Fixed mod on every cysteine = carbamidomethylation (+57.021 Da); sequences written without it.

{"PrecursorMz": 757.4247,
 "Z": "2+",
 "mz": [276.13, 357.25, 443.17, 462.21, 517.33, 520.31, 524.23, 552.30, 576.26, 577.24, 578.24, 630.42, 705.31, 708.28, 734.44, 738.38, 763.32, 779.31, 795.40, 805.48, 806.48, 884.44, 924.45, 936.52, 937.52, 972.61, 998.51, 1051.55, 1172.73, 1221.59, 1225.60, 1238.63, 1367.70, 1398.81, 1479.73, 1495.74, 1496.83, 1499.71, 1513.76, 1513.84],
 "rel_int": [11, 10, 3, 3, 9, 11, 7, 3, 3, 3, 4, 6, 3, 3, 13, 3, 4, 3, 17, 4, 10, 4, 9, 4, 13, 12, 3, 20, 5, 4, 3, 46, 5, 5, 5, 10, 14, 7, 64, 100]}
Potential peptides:
1. DPETVK(+86.04)QLGSILK [40%]
2. anything else [60%]
Peak annotations: b4 443.17; y5 517.33; b5-H2O 524.23; y6 630.42; b6-H2O 738.38; b7 884.44; y8 972.61; y10 1172.73; y12 1398.81; precursor 1513.84

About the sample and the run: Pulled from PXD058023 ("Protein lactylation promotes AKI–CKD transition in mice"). Sample origin: Mus musculus. The sample: material: kidney. The proteins had been digested by trypsin. Instrument = timsTOF Pro. The peak lists were processed by MaxQuant, which moves fragments of known charge to their 1+ m/z.